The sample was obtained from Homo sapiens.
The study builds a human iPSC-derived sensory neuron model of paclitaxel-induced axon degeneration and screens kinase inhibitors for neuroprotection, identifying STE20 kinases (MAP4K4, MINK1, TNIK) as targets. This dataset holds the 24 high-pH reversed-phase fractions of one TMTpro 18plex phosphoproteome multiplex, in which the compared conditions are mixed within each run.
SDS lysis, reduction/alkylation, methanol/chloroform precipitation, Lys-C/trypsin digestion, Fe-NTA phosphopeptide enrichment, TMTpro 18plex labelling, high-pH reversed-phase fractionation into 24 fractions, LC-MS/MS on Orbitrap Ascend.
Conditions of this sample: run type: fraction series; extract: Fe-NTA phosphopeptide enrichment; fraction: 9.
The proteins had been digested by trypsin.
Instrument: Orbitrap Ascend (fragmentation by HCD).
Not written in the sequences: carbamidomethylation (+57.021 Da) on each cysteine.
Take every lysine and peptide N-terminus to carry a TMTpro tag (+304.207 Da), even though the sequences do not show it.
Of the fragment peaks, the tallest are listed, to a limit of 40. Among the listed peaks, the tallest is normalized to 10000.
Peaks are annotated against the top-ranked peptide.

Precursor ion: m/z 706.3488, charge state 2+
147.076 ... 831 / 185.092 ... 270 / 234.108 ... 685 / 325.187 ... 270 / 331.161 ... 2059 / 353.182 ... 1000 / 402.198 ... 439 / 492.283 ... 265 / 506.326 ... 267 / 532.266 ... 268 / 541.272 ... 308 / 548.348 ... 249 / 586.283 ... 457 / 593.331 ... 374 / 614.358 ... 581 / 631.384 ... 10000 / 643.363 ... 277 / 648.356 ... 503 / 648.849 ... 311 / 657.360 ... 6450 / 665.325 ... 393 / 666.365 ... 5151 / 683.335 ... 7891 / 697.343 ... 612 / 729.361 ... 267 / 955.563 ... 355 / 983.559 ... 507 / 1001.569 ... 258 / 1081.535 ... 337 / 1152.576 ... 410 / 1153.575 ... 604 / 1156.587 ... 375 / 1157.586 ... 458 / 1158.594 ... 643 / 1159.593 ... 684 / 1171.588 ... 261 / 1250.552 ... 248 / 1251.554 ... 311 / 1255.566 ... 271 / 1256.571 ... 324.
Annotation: y1 +Q (147.08), y2 +S (234.11), y3 +P (331.16), y4 +A (402.20), y6 +PS (586.28), y7 +P (683.34), b2 +SR (548.35), b3 +T(ph) (729.36), b7 (1081.54), b7^2 (541.27), y7-H2O (665.33), b3-H3PO4 (631.38), b7-H3PO4 (983.56), b7-H3PO4^2 (492.28), b7-H2O^2 (532.27), precursor-H3PO4^2 (657.36), precursor-H2O^2 (697.34), internal PS (185.09), internal PPSA (353.18)
Likeliest peptide: SRT(ph)PPSAPSQ
Conf.: fairly high, 95%
Also possible: S(ph)RTPPSAPSQ [very low, 5%]
The doubt is over which residue is modified.
Monoisotopic mass: 1410.6829 Da
Backbone bonds with an ion: 7 of 9
Source protein: Serine/arginine repetitive matrix protein 2 (SRRM2, Q9UQ35)
Position in protein: 2407-2416
Observed mass: 1410.683 Da
Specificity: one end was not made by the enzyme
Order not shown by the fragments: S1-R2, P5-S6